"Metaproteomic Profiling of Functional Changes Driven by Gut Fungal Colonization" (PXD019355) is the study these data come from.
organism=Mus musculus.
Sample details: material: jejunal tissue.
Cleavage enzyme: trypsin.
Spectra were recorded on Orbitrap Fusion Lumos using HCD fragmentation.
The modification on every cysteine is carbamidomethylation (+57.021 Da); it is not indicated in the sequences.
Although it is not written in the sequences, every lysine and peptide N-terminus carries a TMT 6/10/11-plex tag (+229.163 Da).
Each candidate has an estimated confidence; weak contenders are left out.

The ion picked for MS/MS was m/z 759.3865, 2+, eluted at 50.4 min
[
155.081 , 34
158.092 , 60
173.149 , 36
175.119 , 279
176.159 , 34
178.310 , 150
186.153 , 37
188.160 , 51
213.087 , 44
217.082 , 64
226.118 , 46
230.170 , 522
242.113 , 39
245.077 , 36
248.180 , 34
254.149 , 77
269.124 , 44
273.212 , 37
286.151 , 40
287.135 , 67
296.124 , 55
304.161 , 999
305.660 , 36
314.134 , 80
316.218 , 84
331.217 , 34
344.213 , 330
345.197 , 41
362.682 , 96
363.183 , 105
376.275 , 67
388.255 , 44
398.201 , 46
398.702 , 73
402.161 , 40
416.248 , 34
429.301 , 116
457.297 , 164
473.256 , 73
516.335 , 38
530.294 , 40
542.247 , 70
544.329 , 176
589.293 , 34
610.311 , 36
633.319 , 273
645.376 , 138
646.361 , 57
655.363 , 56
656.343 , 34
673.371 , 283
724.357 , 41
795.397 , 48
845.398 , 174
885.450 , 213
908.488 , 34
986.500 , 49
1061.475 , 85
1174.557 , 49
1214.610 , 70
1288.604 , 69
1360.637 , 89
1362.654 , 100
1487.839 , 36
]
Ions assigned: y(1) +R (175.119), y(2) +E (304.161), y(5) +TID (633.319), y(7) +PD (845.398), y(9) +SE (1061.475), y(10) +L (1174.557), b(1) +N (344.213), b(2) +L (457.297), b(3) +S (544.329), b(4) +E (673.371), b(6) +PD (885.450), b(7) +T (986.500), b(9) +ID (1214.610), y(1)-17 (158.092), y(2)-18 (286.151), y(2)-17 (287.135), y(3)-17 (402.161), b(4)-18 (655.363), b(4)-17 (656.343), a(1) (316.218), a(2) (429.301), a(3) (516.335), a(4) (645.376), internal PD (213.087), internal SE (217.082), internal DE (245.077), internal SEP-18 (296.124), internal SEP (314.134), internal PDTID (542.247), cleaved tag (230.170)
Sequences that fit: {"NLSEPDTIDER": "very high"}
Modified residues: only the fixed ones; Mass error: +0.8 ppm; Organism: Mus musculus; Cleavage: one end was not made by the enzyme